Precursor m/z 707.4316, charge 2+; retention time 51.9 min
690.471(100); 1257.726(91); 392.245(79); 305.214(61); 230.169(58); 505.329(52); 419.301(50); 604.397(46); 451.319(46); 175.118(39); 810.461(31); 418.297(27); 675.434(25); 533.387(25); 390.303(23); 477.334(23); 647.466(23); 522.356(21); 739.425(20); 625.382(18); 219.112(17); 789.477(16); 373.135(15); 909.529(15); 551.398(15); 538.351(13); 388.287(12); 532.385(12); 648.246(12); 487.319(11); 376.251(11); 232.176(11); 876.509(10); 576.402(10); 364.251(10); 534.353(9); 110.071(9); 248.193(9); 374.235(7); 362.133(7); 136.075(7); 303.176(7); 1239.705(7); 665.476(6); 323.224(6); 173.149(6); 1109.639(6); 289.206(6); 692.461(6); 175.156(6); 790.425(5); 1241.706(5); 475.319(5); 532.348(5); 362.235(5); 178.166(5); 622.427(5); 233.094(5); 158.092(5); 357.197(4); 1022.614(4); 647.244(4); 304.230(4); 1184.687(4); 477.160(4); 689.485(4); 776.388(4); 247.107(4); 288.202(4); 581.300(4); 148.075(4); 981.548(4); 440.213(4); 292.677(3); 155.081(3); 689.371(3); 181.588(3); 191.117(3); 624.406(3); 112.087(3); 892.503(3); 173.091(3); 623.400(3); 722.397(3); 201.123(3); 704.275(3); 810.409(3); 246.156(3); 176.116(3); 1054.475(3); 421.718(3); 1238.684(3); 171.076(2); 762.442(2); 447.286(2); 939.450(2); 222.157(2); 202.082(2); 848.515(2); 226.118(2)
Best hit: [TMTpro]-SIVANSSK[TMTpro]
How sure: almost certain
PTMs: a TMTpro tag on the N-terminus and a TMTpro tag on K8 | Molecular formula: C49[13C]14H110N12[15N]4O19 | Calculated monoisotopic mass: 1412.8484 Da | Error: +0.2 ppm | Matched intensity: 38% | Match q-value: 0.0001 | Neutral mass: 1412.849 Da
Ions assigned:
* 305.214 = cleaved tag
* 364.251 = a1+
* 392.245 = b1+
* 451.319 = y1+
* 477.334 = a2+
* 487.319 = b2-H2O+
* 505.329 = b2+
* 538.351 = y2+
* 576.402 = a3+
* 604.397 = b3+
* 625.382 = y3+
* 675.434 = b4+
* 722.397 = y4-NH3+
* 739.425 = y4+
* 789.477 = b5+
* 810.461 = y5+
* 848.515 = a6+
* 876.509 = b6+
* 892.503 = y6-NH3+
* 909.529 = y6+
* 1022.614 = y7+

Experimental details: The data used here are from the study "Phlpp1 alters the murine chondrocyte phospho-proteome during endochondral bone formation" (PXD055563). Sample from Mus musculus. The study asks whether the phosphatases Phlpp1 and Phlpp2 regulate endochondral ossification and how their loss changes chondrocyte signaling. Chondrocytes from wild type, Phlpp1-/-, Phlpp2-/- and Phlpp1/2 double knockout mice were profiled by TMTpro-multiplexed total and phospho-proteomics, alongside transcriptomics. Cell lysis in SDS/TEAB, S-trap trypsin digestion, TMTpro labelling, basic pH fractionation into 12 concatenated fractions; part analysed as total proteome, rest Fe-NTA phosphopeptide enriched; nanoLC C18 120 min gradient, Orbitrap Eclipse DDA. Proteins were subjected to digestion with trypsin.